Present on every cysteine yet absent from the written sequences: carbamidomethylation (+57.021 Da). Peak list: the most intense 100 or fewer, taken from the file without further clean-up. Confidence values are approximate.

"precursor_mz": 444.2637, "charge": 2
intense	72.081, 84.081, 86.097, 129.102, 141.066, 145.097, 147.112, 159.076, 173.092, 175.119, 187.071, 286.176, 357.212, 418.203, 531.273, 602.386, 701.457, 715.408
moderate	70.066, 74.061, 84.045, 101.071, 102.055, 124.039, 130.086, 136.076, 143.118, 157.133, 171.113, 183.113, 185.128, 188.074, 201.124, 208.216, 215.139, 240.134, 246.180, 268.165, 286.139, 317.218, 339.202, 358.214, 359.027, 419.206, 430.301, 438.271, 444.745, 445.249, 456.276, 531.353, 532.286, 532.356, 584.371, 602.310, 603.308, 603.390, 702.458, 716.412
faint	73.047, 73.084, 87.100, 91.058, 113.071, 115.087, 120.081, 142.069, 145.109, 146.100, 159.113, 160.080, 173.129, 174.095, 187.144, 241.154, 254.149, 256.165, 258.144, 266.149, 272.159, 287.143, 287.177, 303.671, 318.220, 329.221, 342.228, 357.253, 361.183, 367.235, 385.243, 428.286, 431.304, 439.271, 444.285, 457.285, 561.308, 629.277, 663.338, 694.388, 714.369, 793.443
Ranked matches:
  GEVATLAVK - 99%
Calculated mass: 886.5124 Da
Precursor error: +0.5 ppm
Share of listed intensity explained: 56%
Bond coverage: 7 of 8
Matched peaks: 147.112 y1, 246.180 y2, 317.218 y3, 430.301 y4, 531.353 y5, 602.386 y6, 701.457 y7, 187.071 b2, 286.139 b3, 129.102 y1-H2O, 130.086 y1-NH3, 584.371 y6-H2O, 342.228 y7-H2O 2+, 159.076 a2, 258.144 a3, 143.118 VA-CO internal, 157.133 LA-CO internal, 171.113 VA internal, 185.128 LA internal, 187.144 TL-CO internal, 215.139 TL internal, 254.149 VAT-H2O internal, 272.159 VAT internal, 385.243 VATL internal, 72.081 Imm-V, 74.061 Imm-T, 84.045 Imm-E-H2O, 84.081 Imm-K-NH3, 86.097 Imm-L/I, 102.055 Imm-E, 73.084 Imm-V M+1, 87.100 Imm-L/I M+1, 160.080 a2 M+1, 188.074 b2 M+1, 287.143 b3 M+1, 318.220 y3 M+1, 431.304 y4 M+1, 532.356 y5 M+1, 603.390 y6 M+1, 702.458 y7 M+1
Apparently also in the isolation window: TALAIGADR/2 at m/z 444.25, with 173.092 b2, 175.119 y1, 286.176 b3, 357.212 b4, 361.183 y3, 418.203 y4, 715.408 y7

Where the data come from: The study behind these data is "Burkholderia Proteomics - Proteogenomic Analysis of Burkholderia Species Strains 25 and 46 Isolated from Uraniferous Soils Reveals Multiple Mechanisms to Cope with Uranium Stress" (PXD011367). This one is from Burkholderia sp. H5.7(2011). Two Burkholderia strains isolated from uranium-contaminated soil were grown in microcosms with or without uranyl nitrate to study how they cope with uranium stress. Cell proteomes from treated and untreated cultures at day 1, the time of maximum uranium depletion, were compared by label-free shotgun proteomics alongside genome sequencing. Protease for the digest: trypsin. The instrument used was Q Exactive.